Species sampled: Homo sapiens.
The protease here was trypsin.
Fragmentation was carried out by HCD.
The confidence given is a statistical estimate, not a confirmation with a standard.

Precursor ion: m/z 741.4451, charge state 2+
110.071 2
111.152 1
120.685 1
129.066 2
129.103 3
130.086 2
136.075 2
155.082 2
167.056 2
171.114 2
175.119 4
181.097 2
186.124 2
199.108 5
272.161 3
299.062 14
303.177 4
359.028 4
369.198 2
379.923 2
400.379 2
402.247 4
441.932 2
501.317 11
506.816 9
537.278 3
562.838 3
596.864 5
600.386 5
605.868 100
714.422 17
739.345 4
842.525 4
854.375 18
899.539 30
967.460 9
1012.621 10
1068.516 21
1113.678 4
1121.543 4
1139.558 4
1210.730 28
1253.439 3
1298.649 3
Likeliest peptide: TGIPTLGKNVVVAGR
Confidence in the match: 0.99
Error: +2.1 ppm
Bonds covered: 11 of 14
Observed mass: 1480.876 Da
Order not fixed by the main ion series: T1-I3, A13-G14
Peak assignments: 129.066: int(AG), 171.114: int(GI), 175.119: y1, 181.097: int(PT-H2O), 186.124: int(GK), 199.108: int(PT), 272.161: b3, 303.177: y3, 402.247: y4, 501.317: y5, 506.816: y10 2+, 596.864: y12-H2O 2+, 600.386: y6, 605.868: y12 2+, 714.422: y7, 842.525: y8, 899.539: y9, 1012.621: y10, 1113.678: y11, 1210.730: y12